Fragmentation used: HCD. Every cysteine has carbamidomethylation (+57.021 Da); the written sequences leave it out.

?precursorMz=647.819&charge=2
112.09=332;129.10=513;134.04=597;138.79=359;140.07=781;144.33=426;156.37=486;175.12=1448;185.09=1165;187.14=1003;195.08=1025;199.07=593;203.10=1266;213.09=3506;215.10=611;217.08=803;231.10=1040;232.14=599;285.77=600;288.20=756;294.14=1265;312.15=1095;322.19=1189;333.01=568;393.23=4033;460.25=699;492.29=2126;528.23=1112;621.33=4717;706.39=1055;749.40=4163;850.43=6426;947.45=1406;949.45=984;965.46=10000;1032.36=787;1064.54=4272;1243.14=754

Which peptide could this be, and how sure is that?
ETVDTQEVAFR
Certainty: probable

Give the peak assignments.
112.09  imm. R-NH3
175.12  y1
199.07  int. DT-H2O
203.10  a2
213.09  b2-H2O
215.10  int. VD
217.08  int. DT
231.10  b2
312.15  b3-H2O
322.19  y2
393.23  y3
492.29  y4
528.23  b5-H2O
621.33  y5
749.40  y6
850.43  y7
947.45  y8-H2O
965.46  y8
1064.54  y9

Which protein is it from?
Multivesicular body subunit 12B (MVB12B, Q9H7P6), residues 132 to 142.

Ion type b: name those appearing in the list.
b2.